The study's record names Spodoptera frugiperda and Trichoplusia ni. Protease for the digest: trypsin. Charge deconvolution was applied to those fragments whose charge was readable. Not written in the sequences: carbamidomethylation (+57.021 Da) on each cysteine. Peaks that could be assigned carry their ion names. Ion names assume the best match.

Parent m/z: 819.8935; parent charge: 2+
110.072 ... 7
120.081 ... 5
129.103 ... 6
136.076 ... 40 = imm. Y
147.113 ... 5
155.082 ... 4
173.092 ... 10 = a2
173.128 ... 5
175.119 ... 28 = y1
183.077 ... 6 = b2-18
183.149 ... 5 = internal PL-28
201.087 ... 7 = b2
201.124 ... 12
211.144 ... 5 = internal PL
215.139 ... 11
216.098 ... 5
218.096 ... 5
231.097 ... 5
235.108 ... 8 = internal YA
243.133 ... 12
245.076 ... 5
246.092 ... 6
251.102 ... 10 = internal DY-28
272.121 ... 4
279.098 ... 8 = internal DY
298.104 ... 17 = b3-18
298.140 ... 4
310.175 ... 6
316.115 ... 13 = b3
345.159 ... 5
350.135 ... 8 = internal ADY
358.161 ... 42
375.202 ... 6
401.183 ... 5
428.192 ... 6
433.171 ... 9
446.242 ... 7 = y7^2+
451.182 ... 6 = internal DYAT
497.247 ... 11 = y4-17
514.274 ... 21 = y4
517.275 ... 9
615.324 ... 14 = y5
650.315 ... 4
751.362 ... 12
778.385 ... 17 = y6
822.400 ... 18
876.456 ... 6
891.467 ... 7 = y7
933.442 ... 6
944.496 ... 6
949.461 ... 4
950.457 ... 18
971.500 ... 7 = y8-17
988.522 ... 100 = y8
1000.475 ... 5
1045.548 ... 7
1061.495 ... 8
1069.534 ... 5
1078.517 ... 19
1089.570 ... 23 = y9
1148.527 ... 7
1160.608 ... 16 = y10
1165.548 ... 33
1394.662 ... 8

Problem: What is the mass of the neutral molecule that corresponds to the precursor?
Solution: Taking the proton mass 1.00728 off the m/z and then multiplying by 2 gives 1637.772 Da.

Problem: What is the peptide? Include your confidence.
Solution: {"EADYATPLYTPQNR": "99%"}

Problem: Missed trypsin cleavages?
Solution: No.

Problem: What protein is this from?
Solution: Chitinase-like protein EN03 isoform X1 (LOC118276216, A0A9R0E826, Spodoptera frugiperda), residues 260 to 273.